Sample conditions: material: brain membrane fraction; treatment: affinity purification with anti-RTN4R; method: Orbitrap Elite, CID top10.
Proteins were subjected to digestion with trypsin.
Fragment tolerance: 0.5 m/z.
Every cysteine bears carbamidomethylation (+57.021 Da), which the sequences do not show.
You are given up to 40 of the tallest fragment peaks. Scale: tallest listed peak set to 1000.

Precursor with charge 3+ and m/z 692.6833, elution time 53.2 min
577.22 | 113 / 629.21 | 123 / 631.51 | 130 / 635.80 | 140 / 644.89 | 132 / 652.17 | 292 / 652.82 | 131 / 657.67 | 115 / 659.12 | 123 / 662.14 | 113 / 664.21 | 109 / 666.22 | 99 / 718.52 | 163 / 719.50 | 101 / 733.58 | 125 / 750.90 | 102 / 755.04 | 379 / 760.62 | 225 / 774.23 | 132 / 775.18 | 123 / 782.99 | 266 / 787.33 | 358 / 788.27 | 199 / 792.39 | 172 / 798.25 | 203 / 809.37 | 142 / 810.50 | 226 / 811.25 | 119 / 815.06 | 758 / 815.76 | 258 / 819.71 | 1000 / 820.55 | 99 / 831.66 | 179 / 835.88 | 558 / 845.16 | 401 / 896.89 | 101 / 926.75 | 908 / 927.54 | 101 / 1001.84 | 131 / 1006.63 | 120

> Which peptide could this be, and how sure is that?
  SHYAAEEISEKLSQLQSR | very strong

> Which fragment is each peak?
mz,ion
631.51,y5
644.89,y11^2
718.52,y6
774.23,y13^2
787.33,b14^2
831.66,y7
845.16,y15^2
926.75,y16^2

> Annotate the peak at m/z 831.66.
m/z: 831.66 | Ion: y7 | Description: the last 7 residues (LSQLQSR), charge 1+